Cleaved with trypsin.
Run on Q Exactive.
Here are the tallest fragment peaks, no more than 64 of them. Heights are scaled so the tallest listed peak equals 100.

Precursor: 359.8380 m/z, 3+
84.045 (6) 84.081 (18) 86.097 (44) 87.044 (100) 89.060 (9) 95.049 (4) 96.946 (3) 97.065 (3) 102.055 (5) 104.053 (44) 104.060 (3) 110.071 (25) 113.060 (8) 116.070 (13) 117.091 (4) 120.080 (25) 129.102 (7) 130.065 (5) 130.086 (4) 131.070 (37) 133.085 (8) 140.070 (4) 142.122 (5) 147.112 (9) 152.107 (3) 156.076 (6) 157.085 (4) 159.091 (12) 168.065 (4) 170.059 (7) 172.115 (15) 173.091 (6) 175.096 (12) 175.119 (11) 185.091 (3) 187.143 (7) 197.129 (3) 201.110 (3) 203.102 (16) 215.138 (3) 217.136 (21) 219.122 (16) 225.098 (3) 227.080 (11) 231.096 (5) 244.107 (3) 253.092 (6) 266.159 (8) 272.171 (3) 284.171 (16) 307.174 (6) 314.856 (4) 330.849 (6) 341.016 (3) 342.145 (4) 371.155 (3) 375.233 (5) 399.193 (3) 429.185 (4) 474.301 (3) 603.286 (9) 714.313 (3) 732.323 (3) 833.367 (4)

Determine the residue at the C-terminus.
That is lysine (K).

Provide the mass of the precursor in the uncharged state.
Neutral mass: 1076.492 Da; formula: (m/z − 1.00728) × 3.

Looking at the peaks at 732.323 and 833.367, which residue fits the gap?
Gap: 101.044 | Match: threonine (T) | Residue mass: 101.048

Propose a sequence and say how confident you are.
{"MLTEGFDHK": "99%"}

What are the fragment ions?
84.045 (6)[imm. E-H2O] 84.081 (18)[imm. K-NH3] 86.097 (44)[imm. L/I] 87.044 (100)[n/a] 89.060 (9)[n/a] 95.049 (4)[n/a] 96.946 (3)[n/a] 97.065 (3)[n/a] 102.055 (5)[imm. E] 104.053 (44)[imm. M] 104.060 (3)[n/a] 110.071 (25)[imm. H] 113.060 (8)[n/a] 116.070 (13)[n/a] 117.091 (4)[n/a] 120.080 (25)[imm. F] 129.102 (7)[y1-H2O] 130.065 (5)[n/a] 130.086 (4)[y1-NH3] 131.070 (37)[n/a] 133.085 (8)[n/a] 140.070 (4)[n/a] 142.122 (5)[n/a] 147.112 (9)[y1] 152.107 (3)[n/a] 156.076 (6)[n/a] 157.085 (4)[n/a] 159.091 (12)[n/a] 168.065 (4)[n/a] 170.059 (7)[n/a] 172.115 (15)[n/a] 173.091 (6)[n/a] 175.096 (12)[n/a] 175.119 (11)[n/a] 185.091 (3)[n/a] 187.143 (7)[n/a] 197.129 (3)[n/a] 201.110 (3)[n/a] 203.102 (16)[n/a] 215.138 (3)[n/a] 217.136 (21)[a2] 219.122 (16)[n/a] 225.098 (3)[n/a] 227.080 (11)[n/a] 231.096 (5)[n/a] 244.107 (3)[n/a] 253.092 (6)[n/a] 266.159 (8)[y2-H2O] 272.171 (3)[n/a] 284.171 (16)[y2] 307.174 (6)[n/a] 314.856 (4)[n/a] 330.849 (6)[n/a] 341.016 (3)[n/a] 342.145 (4)[n/a] 371.155 (3)[n/a] 375.233 (5)[n/a] 399.193 (3)[y3] 429.185 (4)[n/a] 474.301 (3)[n/a] 603.286 (9)[y5] 714.313 (3)[y6-H2O] 732.323 (3)[y6] 833.367 (4)[y7]

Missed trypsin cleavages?
Missed sites: 0.

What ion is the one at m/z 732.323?
The peak at m/z 732.323 belongs to y6, i.e. the last 6 residues (EGFDHK), charge 1+.

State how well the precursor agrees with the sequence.
Calculation gives m/z 359.8393, hence an error of -3.6 ppm.

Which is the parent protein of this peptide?
Putative helicase (NITMOv2_3787, A0A0K2GGT4), residues 343 to 351.